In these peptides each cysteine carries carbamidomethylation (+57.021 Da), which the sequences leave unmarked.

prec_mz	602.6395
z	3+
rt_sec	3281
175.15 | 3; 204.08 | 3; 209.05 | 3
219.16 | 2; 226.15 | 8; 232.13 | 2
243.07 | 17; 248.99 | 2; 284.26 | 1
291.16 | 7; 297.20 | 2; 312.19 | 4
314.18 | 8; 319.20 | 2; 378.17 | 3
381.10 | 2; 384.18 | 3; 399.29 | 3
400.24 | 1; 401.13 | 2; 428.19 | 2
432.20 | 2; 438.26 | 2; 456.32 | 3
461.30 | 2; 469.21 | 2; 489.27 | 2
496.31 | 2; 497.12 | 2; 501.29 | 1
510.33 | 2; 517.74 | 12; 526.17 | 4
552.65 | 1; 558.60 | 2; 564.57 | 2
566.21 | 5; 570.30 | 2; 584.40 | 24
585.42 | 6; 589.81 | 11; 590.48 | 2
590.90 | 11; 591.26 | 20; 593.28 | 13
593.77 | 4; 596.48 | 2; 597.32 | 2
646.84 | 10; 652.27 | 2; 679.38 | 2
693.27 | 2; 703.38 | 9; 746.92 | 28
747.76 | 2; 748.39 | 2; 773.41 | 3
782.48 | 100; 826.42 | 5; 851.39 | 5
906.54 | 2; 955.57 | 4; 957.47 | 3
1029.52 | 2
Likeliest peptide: NQASLNPTNTIYDAKR [0.99]
Formula: C76H124N24O27
Calculated mass: 1804.9068 Da
Bond coverage: 7 of 15
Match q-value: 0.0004
Organism: Prymnesium parvum
Neutral mass: 1804.897 Da
Fragment assignments: 175.15 is y(1), 589.81 is y(10) 2+, 646.84 is y(11) 2+, 703.38 is y(12) 2+, 746.92 is y(13) 2+, 782.48 is y(14) 2+, 243.07 is b(2), 314.18 is b(3), 401.13 is b(4), 826.42 is b(8), 748.39 is y(6)-NH3, 226.15 is b(2)-NH3, 297.20 is b(3)-NH3, 384.18 is b(4)-NH3, 496.31 is b(5)-H2O

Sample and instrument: Taxonomy: Prymnesium parvum. The sample: strain: 12B1; material: lyophilized cell pellet; extract: tryptic peptides (urea/SDS lysate). Peptides were generated by digestion with trypsin. The fragmentation method was CID, and the measurements were made on Orbitrap Fusion. The fragment scans are low resolution (about ±0.5 m/z).